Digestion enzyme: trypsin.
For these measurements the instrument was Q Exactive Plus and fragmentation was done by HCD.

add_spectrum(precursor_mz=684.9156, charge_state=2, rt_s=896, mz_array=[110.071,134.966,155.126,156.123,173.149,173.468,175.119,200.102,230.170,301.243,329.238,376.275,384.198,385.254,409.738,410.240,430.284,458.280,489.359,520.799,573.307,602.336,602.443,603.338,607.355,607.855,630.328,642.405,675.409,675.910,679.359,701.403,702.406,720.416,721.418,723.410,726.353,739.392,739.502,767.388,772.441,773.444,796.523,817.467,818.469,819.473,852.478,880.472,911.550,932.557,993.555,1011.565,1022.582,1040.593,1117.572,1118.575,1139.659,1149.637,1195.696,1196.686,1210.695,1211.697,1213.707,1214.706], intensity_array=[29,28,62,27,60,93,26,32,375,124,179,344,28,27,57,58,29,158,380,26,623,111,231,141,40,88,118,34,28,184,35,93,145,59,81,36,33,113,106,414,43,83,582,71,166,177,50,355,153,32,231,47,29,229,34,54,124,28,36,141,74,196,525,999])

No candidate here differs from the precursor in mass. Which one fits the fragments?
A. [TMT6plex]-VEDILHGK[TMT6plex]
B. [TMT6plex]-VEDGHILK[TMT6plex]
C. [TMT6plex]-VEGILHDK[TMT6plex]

It's B: [TMT6plex]-VEDGHILK[TMT6plex]. The b and y ion matches total 9 for A, 16 for B and 7 for C.

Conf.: secure
What each peak is: 573.307 [b3], 796.523 [y5], 767.388 [b5], 489.359 [y2], 230.170 [intact tag], 880.472 [b6], 376.275 [y1], 602.443 [y3], 993.555 [b7], 1040.593 [y7], 675.910 [p-H2O²⁺], 329.238 [b1], 458.280 [b2], 911.550 [y6], 301.243 [a1], 630.328 [b4], 739.392 [a5], 602.336 [a4], 739.502 [y4], 852.478 [a6], 430.284 [a2], 110.071 [immonium H], 1022.582 [y7-H2O], 384.198 [b5²⁺], 520.799 [y7²⁺]